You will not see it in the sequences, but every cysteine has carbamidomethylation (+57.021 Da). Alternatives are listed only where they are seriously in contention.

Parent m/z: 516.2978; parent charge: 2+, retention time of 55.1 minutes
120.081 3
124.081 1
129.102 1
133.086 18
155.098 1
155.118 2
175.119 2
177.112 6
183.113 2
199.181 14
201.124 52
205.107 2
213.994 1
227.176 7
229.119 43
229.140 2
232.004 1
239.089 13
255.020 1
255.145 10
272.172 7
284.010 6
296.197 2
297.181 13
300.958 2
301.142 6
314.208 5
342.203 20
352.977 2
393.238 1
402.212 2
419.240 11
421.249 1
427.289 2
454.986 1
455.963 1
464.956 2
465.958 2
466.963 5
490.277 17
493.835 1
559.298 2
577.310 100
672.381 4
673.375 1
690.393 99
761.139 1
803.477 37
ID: N(deam)LILSAFPR
Confidence: 99%
Next best: none
Calculated mass: 1030.5811 Da
Mass error: -0.1 ppm
Intensity explained: 82%
Bond coverage: 7 of 8
Protein: CCR4-NOT transcription complex subunit 1 (CNOT1, A5YKK6)
Position in protein: 2130-2138
Taxon: Homo sapiens
Stretches of unproven order: N1-L2
Labelled peaks: 175.119 is y1, 272.172 is y2, 419.240 is y3, 490.277 is y4, 577.310 is y5, 690.393 is y6, 803.477 is y7, 229.119 is b2, 342.203 is b3, 255.145 is y2-NH3, 402.212 is y3-NH3, 559.298 is y5-H2O, 672.381 is y6-H2O, 393.238 is y7-H2O++, 201.124 is a2, 314.208 is a3, 199.181 is internal-LI-CO, 227.176 is internal-LI, 427.289 is internal-LILS, 120.081 is imm. F

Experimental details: Source species: Homo sapiens. Cleaved with trypsin. The method of fragmentation was HCD.